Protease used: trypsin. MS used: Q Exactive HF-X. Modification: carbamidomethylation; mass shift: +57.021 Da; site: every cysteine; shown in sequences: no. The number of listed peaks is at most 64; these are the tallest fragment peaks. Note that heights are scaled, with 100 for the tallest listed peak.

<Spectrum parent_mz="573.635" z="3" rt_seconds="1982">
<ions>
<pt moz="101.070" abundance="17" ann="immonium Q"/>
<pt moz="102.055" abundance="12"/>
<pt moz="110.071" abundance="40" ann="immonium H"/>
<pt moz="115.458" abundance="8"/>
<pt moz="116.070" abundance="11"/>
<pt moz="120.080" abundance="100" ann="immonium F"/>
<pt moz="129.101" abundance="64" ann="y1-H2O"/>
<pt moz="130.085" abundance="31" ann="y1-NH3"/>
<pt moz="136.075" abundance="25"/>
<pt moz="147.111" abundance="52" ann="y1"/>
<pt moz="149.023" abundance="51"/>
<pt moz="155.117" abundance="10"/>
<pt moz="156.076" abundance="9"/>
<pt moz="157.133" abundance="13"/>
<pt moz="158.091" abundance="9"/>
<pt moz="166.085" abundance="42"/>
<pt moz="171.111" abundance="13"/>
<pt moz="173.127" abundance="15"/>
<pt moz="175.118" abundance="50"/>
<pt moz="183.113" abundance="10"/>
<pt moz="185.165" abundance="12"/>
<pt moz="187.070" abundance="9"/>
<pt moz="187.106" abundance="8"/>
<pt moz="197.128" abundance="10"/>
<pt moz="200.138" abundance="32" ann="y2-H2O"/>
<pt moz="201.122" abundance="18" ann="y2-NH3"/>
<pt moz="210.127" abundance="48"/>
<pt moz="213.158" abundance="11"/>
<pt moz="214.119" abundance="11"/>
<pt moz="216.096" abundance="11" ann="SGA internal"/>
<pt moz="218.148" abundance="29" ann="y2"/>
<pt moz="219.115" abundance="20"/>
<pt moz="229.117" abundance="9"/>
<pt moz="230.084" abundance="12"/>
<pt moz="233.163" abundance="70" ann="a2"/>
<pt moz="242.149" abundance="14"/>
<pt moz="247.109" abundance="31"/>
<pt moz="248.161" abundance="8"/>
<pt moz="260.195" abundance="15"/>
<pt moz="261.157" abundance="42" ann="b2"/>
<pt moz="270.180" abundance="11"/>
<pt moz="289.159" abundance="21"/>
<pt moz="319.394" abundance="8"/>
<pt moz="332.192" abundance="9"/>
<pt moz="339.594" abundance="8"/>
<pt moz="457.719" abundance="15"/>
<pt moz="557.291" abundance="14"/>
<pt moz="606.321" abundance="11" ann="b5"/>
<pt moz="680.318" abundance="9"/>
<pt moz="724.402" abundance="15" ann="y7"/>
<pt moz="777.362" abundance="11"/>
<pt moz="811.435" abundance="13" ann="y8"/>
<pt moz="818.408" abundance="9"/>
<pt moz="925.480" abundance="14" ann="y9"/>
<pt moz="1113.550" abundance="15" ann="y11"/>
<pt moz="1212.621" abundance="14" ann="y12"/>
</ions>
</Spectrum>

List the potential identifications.
1. FLVM[Oxidation]VSTNSGAQHIAK, 0.99

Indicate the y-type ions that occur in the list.
y1, y2, y7, y8, y9, y11 and y12.